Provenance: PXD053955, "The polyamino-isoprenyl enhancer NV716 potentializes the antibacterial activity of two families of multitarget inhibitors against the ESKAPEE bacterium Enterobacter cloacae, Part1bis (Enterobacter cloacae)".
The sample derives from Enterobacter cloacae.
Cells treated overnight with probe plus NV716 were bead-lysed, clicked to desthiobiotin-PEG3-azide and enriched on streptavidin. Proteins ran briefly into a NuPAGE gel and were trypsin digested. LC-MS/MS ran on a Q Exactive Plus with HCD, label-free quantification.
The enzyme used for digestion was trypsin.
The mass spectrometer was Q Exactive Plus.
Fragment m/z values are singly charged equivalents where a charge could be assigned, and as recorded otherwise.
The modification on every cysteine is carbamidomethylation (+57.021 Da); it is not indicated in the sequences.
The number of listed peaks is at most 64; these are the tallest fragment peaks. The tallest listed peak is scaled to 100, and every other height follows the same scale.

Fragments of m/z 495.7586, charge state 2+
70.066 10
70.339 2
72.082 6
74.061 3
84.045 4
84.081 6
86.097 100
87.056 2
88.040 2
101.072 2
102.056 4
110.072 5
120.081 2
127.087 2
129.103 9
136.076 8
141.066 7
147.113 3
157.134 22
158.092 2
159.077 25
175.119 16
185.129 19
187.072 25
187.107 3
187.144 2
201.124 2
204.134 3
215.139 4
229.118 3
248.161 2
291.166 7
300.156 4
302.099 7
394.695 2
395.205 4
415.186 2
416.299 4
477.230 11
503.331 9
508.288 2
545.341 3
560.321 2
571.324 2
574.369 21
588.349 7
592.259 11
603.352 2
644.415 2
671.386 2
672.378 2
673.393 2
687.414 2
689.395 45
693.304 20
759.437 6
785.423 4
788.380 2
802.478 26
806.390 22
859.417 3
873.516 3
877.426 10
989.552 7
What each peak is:
147.113  y1
204.134  y2
291.166  y3
477.230  y5
592.259  y6
693.304  y7
806.390  y8
877.426  y9
185.129  b2
129.103  y1-H2O
187.107  y2-NH3
788.380  y8-H2O
394.695  y8-H2O 2+
859.417  y9-H2O
157.134  a2
159.077  int(GE-CO)
187.072  int(GE)
187.144  int(LT-CO)
215.139  int(LT)
302.099  int(DGE)
74.061  immonium T
84.045  immonium E-H2O
84.081  immonium K-NH3
86.097  immonium L/I
88.040  immonium D
102.056  immonium E
Peptide call: LALTDGESGK
Probability correct: 0.55
Alternative assignments: LALTDDASGK (confidence 0.45)
The fragments do not clearly separate these candidates.